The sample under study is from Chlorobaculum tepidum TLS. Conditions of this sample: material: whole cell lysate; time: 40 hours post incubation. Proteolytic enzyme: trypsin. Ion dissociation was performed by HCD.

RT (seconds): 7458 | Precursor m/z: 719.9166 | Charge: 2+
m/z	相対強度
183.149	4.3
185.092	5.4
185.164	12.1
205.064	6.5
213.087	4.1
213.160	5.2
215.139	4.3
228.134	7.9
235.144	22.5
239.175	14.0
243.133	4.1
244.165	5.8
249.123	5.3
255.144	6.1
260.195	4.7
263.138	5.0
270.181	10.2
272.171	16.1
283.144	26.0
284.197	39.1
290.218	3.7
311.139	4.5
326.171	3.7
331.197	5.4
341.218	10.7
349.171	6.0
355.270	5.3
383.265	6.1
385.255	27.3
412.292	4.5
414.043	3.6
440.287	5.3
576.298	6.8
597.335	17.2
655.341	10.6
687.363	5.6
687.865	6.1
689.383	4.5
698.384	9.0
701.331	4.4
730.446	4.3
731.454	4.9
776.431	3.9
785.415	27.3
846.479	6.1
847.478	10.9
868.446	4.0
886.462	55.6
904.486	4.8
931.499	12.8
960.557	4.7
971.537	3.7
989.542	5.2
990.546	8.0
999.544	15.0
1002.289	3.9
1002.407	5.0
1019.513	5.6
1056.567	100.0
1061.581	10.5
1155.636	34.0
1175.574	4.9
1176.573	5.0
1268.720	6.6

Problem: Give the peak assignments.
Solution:
- y(2) +PR, 272.171
- y(3) +I, 385.255
- y(5) +PD, 597.335
- y(6) +T, 698.384
- y(7) +S, 785.415
- y(8) +T, 886.462
- y(9) +I, 999.544
- y(10) +G, 1056.567
- y(11) +V, 1155.636
- y(12) +L, 1268.720
- b(3) +AVL, 284.197
- b(4) +V, 383.265
- b(5) +G, 440.287
- y(2)-NH3, 255.144
- y(8)-H2O, 868.446
- a(4), 355.270
- a(5), 412.292
- internal PD-CO, 185.092
- internal VL-CO, 185.164
- internal PD, 213.087
- internal VL, 213.160
- internal IT, 215.139
- internal LVG, 270.181
- internal PDI, 326.171

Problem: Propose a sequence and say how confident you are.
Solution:
  AVLVGITSTPDIPR (99%)

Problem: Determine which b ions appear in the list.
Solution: b3, b4 and b5.